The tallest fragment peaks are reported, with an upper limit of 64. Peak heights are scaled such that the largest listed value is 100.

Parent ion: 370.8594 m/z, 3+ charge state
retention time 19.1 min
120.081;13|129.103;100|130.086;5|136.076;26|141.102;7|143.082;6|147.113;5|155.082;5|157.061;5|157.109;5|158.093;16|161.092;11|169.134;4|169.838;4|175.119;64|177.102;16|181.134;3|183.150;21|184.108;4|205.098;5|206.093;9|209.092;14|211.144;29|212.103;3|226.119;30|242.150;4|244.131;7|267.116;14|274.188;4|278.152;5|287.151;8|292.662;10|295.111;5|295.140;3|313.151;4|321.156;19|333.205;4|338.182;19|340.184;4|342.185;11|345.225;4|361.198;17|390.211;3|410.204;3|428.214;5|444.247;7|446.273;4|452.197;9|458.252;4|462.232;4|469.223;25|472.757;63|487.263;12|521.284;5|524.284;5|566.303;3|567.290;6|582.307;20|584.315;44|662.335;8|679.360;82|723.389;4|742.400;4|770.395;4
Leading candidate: TSDKPLMYR
ID confidence: secure
Runners-up: none
Intensity explained: 37%
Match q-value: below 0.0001
Protein: Ubinuclein-2 (UBN2, Q6ZU65)
Protein positions: 973-981
Organism: Homo sapiens
Explained peaks: 175.119: y1 +R; 338.182: y2 +Y; 469.223: y3 +M; 582.307: y4 +L; 679.360: y5 +P; 340.184: y5++; 157.109: y1-H2O; 158.093: y1-NH3; 321.156: y2-NH3; 452.197: y3-NH3; 662.335: y5-NH3; 161.092: a2; 342.185: int(PLM); 428.214: int(SDKP); 136.076: imm(Y)
Further peaks fit a co-eluting peptide: APGFRPPSQR, 3+, precursor 371.54. Ions: 226.119: b3; 390.211: y3; 487.263: y4; 584.315: y5

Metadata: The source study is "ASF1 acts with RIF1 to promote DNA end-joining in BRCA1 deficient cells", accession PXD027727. Taxon: Homo sapiens. Protease used: trypsin. Fragmentation was carried out by HCD, with Q Exactive HF as the instrument.